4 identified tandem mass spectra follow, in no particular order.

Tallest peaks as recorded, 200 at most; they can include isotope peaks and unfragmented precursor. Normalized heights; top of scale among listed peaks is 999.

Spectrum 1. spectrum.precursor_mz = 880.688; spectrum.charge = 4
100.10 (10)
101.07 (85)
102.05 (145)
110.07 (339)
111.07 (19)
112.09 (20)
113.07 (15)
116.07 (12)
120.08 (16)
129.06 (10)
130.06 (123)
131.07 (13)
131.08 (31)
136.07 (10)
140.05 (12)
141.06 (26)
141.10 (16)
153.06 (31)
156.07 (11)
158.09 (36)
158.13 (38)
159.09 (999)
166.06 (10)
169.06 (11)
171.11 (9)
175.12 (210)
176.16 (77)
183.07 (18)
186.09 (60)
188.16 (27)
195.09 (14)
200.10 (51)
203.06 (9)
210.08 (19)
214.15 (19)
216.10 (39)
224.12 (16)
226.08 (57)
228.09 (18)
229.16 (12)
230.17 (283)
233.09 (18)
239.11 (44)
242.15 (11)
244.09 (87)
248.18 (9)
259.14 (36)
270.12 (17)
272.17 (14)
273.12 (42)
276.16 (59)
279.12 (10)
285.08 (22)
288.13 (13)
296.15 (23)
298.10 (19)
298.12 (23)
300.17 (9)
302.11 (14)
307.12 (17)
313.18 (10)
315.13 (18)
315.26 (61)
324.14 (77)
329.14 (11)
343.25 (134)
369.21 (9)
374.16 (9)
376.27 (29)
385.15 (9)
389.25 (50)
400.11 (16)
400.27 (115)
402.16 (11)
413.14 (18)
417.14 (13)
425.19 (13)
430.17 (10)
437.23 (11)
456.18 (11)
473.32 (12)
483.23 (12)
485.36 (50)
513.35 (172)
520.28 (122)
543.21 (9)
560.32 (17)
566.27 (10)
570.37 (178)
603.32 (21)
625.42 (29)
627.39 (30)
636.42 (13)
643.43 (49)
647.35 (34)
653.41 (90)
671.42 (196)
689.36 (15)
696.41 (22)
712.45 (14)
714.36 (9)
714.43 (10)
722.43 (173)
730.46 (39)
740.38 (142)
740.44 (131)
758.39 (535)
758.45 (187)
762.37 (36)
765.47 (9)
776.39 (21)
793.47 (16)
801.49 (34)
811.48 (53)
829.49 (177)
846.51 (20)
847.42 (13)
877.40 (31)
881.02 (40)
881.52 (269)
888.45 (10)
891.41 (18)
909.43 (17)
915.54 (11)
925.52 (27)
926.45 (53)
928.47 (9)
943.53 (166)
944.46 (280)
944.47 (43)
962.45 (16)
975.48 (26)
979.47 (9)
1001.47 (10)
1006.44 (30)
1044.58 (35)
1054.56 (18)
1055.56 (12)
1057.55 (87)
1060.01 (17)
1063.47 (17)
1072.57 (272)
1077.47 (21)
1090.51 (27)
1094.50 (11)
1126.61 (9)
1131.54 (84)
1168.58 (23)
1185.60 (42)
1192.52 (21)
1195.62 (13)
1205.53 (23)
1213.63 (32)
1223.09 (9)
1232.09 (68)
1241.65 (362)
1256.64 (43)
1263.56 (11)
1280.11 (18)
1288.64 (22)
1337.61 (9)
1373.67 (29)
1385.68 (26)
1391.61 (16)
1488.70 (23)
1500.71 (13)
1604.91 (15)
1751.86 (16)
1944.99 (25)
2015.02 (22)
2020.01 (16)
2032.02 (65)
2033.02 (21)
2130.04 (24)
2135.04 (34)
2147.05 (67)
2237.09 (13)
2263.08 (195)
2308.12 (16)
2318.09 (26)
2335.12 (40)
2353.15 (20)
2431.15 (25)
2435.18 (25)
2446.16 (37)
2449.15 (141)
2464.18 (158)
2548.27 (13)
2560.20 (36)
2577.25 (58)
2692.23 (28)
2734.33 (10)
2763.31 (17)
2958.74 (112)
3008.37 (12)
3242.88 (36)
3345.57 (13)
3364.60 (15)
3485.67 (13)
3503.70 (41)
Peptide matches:
1. [TMT6plex]-LGLGTSANEWDDSSK[TMT6plex]DEAQIWHTMLTR [99%]
Mods: a TMT 6/10/11-plex tag on the N-terminus and a TMT 6/10/11-plex tag on K15
Monoisotopic mass: 3518.7506 Da
Measured neutral mass: 3518.723 Da
Residues the ladder does not order: S14-K15, H22-T23
Peak assignments: imm. W at 159.09, y6 at 758.39, imm. H at 110.07, cleaved tag at 230.17, b9 at 1072.57, y1 at 175.12, b5 at 671.42, b6 at 758.45, b4 at 570.37, b7 at 829.49, b3 at 513.35, b8 at 943.53, imm. E at 102.05, y6-H2O at 740.38, b1 at 343.25, b6-H2O at 740.44, y4 at 520.28, b2 at 400.27, b5-H2O at 653.41, NE internal at 244.09, y8 at 1057.55, imm. Q at 101.07, y17^2 at 1131.54, WH internal at 324.14, b19^2 at 1232.09, y16 at 2147.05, y15 at 2032.02, a1 at 315.26, AN internal at 186.09, y2 at 276.16, NE-H2O internal at 226.08, b7-H2O at 811.48, y7-H2O at 926.45, AQ internal at 200.10, y3 at 389.25, a3 at 485.36, a5 at 643.43, HT internal at 239.11, y10 at 1256.64, y7 at 944.47, y9 at 1185.60, SAN internal at 273.12, b18 at 2335.12, NE-CO internal at 216.10, a6 at 730.46, b19-NH3 at 2446.16, y1-NH3 at 158.09, y2-NH3 at 259.14, a9 at 1044.58, b16 at 2135.04, a7 at 801.49, DSSK[TMT6plex] internal at 647.35, b11 at 1373.67, b8-H2O at 925.52, b18-NH3 at 2318.09, y11 at 1385.68, y14 at 1944.99, y16-NH3 at 2130.04, b12 at 1488.70, WH-CO internal at 296.15, y9-NH3 at 1168.58, b20^2 at 1288.64, y15 isotope at 2033.02, y5-H2O at 603.32, imm. R-NH3 at 112.09, imm. H isotope at 111.07, QI-CO internal at 214.15, b9-H2O at 1054.56, ANE internal at 315.13, TM internal at 233.09, b20-NH3^2 at 1280.11, SK[TMT6plex]D internal at 560.32, b15 at 2020.01, SK[TMT6plex]DE internal at 689.36, IW-CO internal at 272.17, WD internal at 302.11, WDD internal at 417.14, WHT internal at 425.19, y12 at 1500.71, b9-H2O isotope at 1055.56, HTML internal at 483.23, EAQ internal at 329.14, a8 at 915.54, QI internal at 242.15, SANE internal at 402.16, IWH internal at 437.23, AQI internal at 313.18, NEW internal at 430.17, TSAN internal at 374.16, GL internal at 171.11, DS internal at 203.06, b19-H2O^2 at 1223.09, IW internal at 300.17, y20-NH3^2 at 1337.61

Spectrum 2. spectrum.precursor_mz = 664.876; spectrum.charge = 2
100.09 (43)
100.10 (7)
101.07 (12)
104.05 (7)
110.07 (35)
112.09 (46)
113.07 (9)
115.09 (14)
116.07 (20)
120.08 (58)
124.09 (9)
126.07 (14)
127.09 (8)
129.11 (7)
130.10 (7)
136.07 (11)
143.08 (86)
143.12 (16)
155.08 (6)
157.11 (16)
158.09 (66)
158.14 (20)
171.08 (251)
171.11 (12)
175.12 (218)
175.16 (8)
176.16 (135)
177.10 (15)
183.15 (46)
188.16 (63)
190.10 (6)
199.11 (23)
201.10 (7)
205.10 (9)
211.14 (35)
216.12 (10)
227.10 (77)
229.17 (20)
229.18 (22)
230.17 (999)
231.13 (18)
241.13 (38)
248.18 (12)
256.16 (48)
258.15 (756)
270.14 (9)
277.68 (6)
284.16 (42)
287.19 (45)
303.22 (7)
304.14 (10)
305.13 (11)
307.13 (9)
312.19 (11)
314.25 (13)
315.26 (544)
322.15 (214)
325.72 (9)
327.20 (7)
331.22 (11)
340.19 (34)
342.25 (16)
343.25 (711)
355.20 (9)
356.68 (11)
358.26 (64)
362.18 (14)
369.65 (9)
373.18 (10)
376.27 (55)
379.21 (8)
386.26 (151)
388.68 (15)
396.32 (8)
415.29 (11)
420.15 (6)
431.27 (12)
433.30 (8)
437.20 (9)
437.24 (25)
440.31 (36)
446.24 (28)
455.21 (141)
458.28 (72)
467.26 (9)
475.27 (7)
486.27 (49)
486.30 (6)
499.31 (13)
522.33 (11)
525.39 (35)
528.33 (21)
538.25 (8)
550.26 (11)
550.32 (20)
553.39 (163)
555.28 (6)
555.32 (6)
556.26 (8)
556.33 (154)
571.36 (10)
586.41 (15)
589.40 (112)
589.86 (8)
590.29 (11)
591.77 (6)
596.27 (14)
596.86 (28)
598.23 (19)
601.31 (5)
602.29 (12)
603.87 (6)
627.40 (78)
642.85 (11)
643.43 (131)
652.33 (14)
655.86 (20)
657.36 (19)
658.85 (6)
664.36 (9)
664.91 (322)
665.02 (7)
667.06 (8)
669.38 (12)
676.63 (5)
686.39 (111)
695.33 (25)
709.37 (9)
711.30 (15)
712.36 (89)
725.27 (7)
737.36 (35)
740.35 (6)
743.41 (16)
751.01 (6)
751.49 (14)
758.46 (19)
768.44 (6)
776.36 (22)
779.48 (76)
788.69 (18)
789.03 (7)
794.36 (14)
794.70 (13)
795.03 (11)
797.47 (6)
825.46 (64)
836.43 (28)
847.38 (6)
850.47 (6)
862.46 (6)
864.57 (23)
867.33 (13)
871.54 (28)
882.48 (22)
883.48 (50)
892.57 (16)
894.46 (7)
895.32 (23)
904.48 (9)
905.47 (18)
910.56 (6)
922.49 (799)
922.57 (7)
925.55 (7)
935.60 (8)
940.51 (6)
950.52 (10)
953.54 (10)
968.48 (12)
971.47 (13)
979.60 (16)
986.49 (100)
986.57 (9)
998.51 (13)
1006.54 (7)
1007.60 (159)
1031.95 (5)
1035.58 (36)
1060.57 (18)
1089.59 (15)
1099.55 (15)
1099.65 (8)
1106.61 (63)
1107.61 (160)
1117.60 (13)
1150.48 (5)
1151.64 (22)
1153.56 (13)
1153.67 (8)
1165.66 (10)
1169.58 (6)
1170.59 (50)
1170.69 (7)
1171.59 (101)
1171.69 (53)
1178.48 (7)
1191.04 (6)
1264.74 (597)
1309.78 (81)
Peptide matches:
1. [TMT6plex]-IPLPEIDM[Oxidation]R [99%]
Mods: a TMT 6/10/11-plex tag on the N-terminus and oxidation on M8
Monoisotopic mass: 1327.7373 Da
Measured neutral mass: 1327.737 Da
Residues the ladder does not order: P4-E5
Peak assignments: cleaved tag at 230.17, y8-CH4SO at 922.49, y2-CH4SO at 258.15, b1 at 343.25, a1 at 315.26, y1 at 175.12, y2 at 322.15, b3 at 553.39, b7 at 1007.60, PEID internal at 455.21, y8 at 986.49, y6-CH4SO at 712.36, b5 at 779.48, y1-NH3 at 158.09, y4-CH4SO at 486.27, imm. R-NH3 at 112.09, b2 at 440.31, a3 at 525.39, LPE internal at 340.19, PLPE internal at 437.24, a6 at 864.57, y6 at 776.36, PLPEI internal at 550.32, y1-H2O at 157.11, a7 at 979.60, b6 at 892.57, y6^2 at 388.68, a5 at 751.49, y8-H2O at 968.48, y2-NH3 at 305.13, y6-CH4SO^2 at 356.68, y4 at 550.26, y3-CH4SO at 373.18, y2-H2O at 304.14, imm. R at 129.11, imm. M at 104.05, y3-NH3 at 420.15

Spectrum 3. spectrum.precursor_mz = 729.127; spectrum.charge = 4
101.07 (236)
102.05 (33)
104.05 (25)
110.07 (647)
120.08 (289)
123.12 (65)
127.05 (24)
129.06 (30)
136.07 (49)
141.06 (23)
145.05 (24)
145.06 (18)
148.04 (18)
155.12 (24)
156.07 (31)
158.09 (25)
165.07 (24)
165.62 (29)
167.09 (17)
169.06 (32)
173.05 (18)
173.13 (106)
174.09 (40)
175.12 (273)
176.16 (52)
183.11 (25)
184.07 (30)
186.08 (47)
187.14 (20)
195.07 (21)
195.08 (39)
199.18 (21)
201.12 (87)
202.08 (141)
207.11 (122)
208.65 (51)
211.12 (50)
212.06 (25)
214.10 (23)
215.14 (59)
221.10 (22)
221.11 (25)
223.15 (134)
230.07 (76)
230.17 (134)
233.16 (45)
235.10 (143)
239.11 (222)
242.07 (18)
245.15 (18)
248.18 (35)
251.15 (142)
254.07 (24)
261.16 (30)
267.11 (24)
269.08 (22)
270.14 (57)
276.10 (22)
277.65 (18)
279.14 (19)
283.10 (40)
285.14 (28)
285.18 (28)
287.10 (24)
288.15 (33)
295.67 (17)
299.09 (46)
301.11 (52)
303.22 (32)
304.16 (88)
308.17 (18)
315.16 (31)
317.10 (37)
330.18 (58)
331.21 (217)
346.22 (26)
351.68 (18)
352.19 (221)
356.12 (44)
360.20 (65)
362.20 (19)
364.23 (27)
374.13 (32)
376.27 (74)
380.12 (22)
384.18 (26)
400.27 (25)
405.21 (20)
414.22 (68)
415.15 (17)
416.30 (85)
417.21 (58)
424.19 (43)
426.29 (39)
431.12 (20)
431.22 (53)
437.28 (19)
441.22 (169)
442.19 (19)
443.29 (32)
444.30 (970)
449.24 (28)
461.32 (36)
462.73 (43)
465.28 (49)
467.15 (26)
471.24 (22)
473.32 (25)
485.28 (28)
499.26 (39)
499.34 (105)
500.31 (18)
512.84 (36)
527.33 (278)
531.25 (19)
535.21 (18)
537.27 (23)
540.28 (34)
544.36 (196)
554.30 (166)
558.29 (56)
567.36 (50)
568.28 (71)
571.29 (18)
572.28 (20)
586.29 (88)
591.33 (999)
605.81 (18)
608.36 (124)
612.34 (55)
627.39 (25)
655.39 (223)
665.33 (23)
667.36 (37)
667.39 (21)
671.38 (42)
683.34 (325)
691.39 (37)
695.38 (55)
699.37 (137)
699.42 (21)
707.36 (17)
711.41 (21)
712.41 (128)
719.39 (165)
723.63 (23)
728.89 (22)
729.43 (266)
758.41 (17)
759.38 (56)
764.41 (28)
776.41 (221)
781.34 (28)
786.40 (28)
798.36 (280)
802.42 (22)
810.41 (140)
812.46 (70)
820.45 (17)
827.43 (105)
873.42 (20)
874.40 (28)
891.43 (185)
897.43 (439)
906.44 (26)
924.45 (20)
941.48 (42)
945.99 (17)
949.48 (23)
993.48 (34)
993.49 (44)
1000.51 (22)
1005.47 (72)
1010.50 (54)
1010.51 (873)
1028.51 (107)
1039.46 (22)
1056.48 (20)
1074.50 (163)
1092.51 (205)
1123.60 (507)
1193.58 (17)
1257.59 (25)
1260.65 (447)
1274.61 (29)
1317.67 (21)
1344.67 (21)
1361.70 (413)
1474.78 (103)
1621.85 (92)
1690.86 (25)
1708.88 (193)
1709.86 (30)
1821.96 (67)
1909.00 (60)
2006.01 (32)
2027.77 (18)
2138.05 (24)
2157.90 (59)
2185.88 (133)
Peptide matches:
1. [TMT6plex]-TLM[Oxidation]QGDNSLSFITHIIVDEIHER [99%]
Mods: a TMT 6/10/11-plex tag on the N-terminus and oxidation on M3
Monoisotopic mass: 2912.4905 Da
Measured neutral mass: 2912.479 Da
Residues the ladder does not order: none
Peak assignments: b3 at 591.33, b2 at 444.30, y8 at 1010.51, imm. H at 110.07, y9 at 1123.60, y10 at 1260.65, y7 at 897.43, y11 at 1361.70, y5 at 683.34, imm. F at 120.08, y6 at 798.36, b3-CH4SO at 527.33, y1 at 175.12, imm. Q at 101.07, b4-CH4SO at 655.39, TH internal at 239.11, ITH internal at 352.19, b5 at 776.41, b1 at 331.21, b8 at 1092.51, y14 at 1708.88, b6 at 891.43, y3 at 441.22, y4 at 554.30, b4 at 719.39, b8-H2O at 1074.50, SF internal at 235.10, HI internal at 251.15, NS internal at 202.08, HI-CO internal at 223.15, cleaved tag at 230.17, b5-CH4SO at 712.41, SF-CO internal at 207.11, b8-CH4SO at 1028.51, SL-CO internal at 173.13, b6-CH4SO at 827.43, y12 at 1474.78, y13 at 1621.85, y2 at 304.16, SL internal at 201.12, a2 at 416.30, DN internal at 230.07, b7 at 1005.47, y15 at 1821.96, y16 at 1909.00, IT internal at 215.14, SLS-H2O internal at 270.14, b5-NH3 at 759.38, QGD internal at 301.11, TH-CO internal at 211.12, ITHI internal at 465.28, QG internal at 186.08, DNS-H2O internal at 299.09, FI-CO internal at 233.16, y8-NH3 at 993.49, y3-NH3 at 424.19, b7-CH4SO at 941.48, NS-CO internal at 174.09, FITH internal at 499.26, b2-H2O at 426.29, a4 at 691.39, DNS internal at 317.10, imm. E at 102.05, SLS internal at 288.15, a1 at 303.22, GDNS internal at 374.13, y17-NH3 at 2006.01, NSL internal at 315.16, FI internal at 261.16, NS-H2O internal at 184.07, b10-H2O at 1274.61, SFIT internal at 449.24, b6-NH3 at 874.40, y6-NH3 at 781.34, HII internal at 364.23, y14-H2O at 1690.86, imm. M at 104.05, y1-NH3 at 158.09, y3^2 at 221.11, SL-H2O internal at 183.11, GDN internal at 287.10, y18 at 2138.05, HE internal at 267.11, y5-H2O at 665.33, y4-NH3 at 537.27, y13-H2O^2 at 802.42, M[Oxidation]Q internal at 276.10, b16-NH3^2 at 1000.51, TH-H2O internal at 221.10, y11-NH3 at 1344.67, IT-CO internal at 187.14, b6-H2O at 873.42, FIT internal at 362.20, GD internal at 173.05, GD-CO internal at 145.06, y4^2 at 277.65, y16-H2O^2 at 945.99, QGDN internal at 415.15

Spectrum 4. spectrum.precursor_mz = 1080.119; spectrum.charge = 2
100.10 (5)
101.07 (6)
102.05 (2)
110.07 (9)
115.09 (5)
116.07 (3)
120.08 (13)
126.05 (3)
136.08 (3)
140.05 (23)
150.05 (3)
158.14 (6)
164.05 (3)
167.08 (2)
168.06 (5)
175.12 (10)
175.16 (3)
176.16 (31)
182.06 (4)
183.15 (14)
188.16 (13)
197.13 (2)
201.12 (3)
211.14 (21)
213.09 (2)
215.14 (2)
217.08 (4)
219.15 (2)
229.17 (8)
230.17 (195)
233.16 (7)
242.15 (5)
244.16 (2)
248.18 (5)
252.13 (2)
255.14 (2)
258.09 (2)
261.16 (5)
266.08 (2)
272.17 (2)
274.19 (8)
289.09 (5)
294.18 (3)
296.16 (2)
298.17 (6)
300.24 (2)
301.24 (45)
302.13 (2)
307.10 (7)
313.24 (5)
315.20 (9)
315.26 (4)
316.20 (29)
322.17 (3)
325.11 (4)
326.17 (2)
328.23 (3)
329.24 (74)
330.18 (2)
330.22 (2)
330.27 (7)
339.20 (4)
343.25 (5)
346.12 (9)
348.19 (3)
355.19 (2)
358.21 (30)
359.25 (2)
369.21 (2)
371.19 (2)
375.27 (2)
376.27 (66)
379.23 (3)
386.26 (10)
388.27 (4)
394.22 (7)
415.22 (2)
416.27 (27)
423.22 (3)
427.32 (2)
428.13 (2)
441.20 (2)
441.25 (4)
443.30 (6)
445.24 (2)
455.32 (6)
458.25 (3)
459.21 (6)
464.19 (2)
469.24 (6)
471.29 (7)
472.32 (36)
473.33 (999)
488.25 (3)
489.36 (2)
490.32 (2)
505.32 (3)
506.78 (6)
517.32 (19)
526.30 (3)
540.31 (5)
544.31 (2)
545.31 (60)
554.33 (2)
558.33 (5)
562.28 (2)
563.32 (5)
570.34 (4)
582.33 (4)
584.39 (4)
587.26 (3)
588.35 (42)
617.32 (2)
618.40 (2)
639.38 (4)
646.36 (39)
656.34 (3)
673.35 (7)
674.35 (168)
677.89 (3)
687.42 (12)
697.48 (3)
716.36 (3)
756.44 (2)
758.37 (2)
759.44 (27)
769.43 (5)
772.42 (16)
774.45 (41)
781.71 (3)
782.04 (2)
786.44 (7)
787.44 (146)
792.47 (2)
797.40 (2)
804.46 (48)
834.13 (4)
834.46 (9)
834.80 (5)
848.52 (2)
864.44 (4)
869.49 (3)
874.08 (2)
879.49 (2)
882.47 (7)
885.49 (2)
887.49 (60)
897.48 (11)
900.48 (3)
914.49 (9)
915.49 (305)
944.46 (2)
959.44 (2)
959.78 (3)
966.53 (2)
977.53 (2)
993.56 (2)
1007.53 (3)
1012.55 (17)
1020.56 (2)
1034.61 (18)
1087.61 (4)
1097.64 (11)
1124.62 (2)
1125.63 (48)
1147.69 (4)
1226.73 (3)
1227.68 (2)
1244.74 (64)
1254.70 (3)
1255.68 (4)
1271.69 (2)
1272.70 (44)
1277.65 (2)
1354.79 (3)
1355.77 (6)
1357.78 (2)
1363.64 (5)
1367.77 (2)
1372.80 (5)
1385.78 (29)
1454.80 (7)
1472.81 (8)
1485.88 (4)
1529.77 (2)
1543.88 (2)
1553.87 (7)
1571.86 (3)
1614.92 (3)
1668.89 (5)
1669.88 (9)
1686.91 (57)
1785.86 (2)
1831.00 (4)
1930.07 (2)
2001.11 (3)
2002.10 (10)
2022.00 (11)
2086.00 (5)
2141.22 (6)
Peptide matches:
1. [TMT6plex]-VSEELQPLFISVDPK[TMT6plex] [99%]
Mods: a TMT 6/10/11-plex tag on the N-terminus and a TMT 6/10/11-plex tag on K15
Monoisotopic mass: 2158.2291 Da
Measured neutral mass: 2158.223 Da
Residues the ladder does not order: none
Peak assignments: y2 at 473.33, b6 at 915.49, cleaved tag at 230.17, b4 at 674.35, b5 at 787.44, b1 at 329.24, y1 at 376.27, y9 at 1244.74, b3 at 545.31, a6 at 887.49, b13 at 1686.91, b8 at 1125.63, a1 at 301.24, b9 at 1272.70, y3 at 588.35, y5 at 774.45, a4 at 646.36, PLF internal at 358.21, b10 at 1385.78, a5 at 759.44, b2 at 416.27, PL internal at 211.14, a3 at 517.32, y7 at 1034.61, b7 at 1012.55, PL-CO internal at 183.15, imm. F at 120.08, y4 at 687.42, b6-H2O at 897.48, a8 at 1097.64, b13-NH3 at 1669.88, SEE internal at 346.12, b11 at 1472.81, LF-CO internal at 233.16, b11-H2O at 1454.80, b12-H2O at 1553.87, y10-NH3 at 1355.77, imm. Q at 101.07, SEEL internal at 459.21, y2-H2O at 455.32, LF internal at 261.16, PLFIS internal at 558.33, b5-H2O at 769.43, y10 at 1372.80, LQ internal at 242.15, b13-H2O at 1668.89, SE internal at 217.08, y3-H2O at 570.34, a2 at 388.27, y14 at 1831.00, y11 at 1485.88, b9-NH3 at 1255.68, LQP internal at 339.20, y8 at 1147.69, b9-H2O at 1254.70, y10-H2O^2 at 677.89, FIS internal at 348.19, y9-H2O at 1226.73, y12 at 1614.92, y10-H2O at 1354.79, IS internal at 201.12, b4-H2O at 656.34, y5-H2O at 756.44, ELQ internal at 371.19, a10 at 1357.78, imm. E at 102.05, FIS-H2O internal at 330.18, SVD internal at 302.13, b10-H2O at 1367.77, y1-NH3 at 359.25, ISVD internal at 415.22, DP internal at 213.09

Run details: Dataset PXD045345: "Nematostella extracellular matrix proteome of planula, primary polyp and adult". The origin of the sample is Nematostella vectensis. Digestion: trypsin. The mass spectrometer used for acquisition was Q Exactive.